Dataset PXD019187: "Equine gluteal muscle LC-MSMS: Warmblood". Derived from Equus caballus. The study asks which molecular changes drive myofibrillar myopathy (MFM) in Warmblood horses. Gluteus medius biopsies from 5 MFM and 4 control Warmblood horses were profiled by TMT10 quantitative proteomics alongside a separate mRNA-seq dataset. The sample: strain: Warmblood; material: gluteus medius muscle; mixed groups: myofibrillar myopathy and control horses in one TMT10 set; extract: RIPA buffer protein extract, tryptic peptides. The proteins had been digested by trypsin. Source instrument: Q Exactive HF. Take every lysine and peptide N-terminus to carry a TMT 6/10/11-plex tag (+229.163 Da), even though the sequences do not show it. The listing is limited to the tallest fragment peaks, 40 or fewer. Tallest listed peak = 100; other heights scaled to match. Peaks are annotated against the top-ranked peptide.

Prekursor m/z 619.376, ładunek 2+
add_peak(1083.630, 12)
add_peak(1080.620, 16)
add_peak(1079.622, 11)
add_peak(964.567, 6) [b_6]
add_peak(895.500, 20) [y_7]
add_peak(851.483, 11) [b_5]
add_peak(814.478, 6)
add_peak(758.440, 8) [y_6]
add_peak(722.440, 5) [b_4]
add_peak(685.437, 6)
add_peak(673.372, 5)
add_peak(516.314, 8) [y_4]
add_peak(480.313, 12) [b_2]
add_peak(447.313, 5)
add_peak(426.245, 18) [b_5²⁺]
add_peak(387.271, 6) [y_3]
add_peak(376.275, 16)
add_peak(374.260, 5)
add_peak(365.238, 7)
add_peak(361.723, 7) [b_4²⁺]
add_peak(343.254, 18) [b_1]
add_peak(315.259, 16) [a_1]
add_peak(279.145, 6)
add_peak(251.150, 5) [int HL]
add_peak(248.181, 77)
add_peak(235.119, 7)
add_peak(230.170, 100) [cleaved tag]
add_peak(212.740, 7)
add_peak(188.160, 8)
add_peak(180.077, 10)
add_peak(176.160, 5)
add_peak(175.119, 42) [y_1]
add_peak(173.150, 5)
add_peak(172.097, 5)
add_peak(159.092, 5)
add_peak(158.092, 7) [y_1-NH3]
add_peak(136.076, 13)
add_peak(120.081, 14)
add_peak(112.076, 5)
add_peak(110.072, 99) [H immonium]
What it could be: {"IHLEELVR": 0.99}
Modifications: only the fixed ones; Formula: C53[13C]4H97N14[15N]O15; Calculated mass: 1236.7393 Da; Share of listed intensity explained: 60%; Bond coverage: 6 of 7; Neutral mass: 1236.737 Da